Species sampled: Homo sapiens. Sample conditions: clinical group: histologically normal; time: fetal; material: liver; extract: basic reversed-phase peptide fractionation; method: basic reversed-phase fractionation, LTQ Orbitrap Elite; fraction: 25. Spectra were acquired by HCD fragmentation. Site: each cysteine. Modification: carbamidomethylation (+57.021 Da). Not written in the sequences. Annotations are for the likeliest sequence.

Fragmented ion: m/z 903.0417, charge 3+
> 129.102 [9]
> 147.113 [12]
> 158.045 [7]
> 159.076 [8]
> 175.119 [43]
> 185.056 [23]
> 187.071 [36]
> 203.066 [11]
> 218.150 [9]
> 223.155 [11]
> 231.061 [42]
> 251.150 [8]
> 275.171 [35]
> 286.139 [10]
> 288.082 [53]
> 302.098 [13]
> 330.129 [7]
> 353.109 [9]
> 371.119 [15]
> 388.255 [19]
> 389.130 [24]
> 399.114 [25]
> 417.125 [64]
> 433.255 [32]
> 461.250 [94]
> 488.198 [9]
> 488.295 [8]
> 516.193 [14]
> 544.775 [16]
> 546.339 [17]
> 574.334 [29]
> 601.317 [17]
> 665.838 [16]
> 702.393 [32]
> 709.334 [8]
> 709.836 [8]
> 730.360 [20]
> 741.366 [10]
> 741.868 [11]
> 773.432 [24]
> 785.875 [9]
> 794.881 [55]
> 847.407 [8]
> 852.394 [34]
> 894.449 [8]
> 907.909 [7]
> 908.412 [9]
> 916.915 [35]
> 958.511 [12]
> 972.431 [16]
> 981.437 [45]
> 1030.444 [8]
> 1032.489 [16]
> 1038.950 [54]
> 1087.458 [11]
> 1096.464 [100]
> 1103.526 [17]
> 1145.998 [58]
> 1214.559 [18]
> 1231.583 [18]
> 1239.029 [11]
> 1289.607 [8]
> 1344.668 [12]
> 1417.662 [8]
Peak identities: 159.076 = internal-GE-CO | 175.119 = y1 | 187.071 = internal-GE | 203.066 = a2 | 231.061 = b2 | 286.139 = internal-GEV | 288.082 = b3 | 302.098 = internal-DGE | 330.129 = internal-VDD | 389.130 = a4 | 399.114 = b4-H2O | 417.125 = b4 | 488.198 = a5 | 488.295 = y4 | 516.193 = b5 | 544.775 = y9^2 | 601.317 = y10^2 | 665.838 = y11^2 | 730.360 = y12^2 | 773.432 = y6 | 785.875 = y13-H2O^2 | 794.881 = y13^2 | 852.394 = y14^2 | 907.909 = y15-H2O^2 | 908.412 = y15-H2O^2 isotope | 916.915 = y15^2 | 972.431 = y16-H2O^2 | 981.437 = y16^2 | 1030.444 = y17-NH3^2 | 1038.950 = y17^2 | 1087.458 = y18-H2O^2 | 1096.464 = y18^2 | 1145.998 = y19^2 | 1239.029 = y21^2
Sequences that fit:
1. N[+0.9840]DGEVDDEEDEEELGEEERGQKR (prob. 0.99)
Monoisotopic mass: 2706.1012 Da
Explained intensity: 64%
Backbone bonds with an ion: 16 of 22
From protein: Acidic leucine-rich nuclear phosphoprotein 32 family member A (ANP32A, P39687)
Protein positions: 215-237
Observed mass: 2706.103 Da
Order taken from the database: N1-D2, G15-E17, E18-R19, G20-K22